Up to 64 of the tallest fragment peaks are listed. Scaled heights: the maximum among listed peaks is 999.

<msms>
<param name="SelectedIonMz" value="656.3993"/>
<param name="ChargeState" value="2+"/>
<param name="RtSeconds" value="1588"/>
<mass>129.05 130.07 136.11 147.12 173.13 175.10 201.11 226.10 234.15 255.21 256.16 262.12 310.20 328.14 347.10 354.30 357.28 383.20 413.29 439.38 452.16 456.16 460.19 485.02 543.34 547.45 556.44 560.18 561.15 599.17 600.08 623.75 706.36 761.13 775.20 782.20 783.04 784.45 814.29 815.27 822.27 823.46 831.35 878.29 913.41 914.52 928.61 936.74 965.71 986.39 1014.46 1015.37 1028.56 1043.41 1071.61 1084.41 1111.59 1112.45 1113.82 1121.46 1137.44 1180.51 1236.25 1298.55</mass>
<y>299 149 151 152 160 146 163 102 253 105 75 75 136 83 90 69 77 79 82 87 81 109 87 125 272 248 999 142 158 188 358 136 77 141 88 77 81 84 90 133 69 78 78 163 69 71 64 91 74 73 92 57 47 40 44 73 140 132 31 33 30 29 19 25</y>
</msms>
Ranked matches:
1) LSPTEKPVLLSK [0.99]
PTMs: none; Calculated monoisotopic mass: 1310.7810 Da; Mass error: +2.4 ppm; Share of listed intensity explained: 42%; Bond coverage: 9 of 11; Precursor neutral mass: 1310.784 Da
Explained peaks: 129.05 (y1-H2O); 147.12 (y1); 173.13 (a2); 201.11 (b2); 234.15 (y2); 347.10 (y3); 460.19 (y4); 547.45 (y10-H2O^2); 556.44 (y10^2); 600.08 (y11^2); 784.45 (y7); 913.41 (y8); 965.71 (b9); 1014.46 (y9); 1015.37 (y9 iso1); 1111.59 (y10)

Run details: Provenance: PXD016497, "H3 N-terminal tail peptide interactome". In terms of species, the sample is from Xenopus laevis. Proteolysis was carried out with trypsin. Instrument: Orbitrap Fusion; fragmentation: HCD. Expect fragment mass errors of up to 0.5 m/z.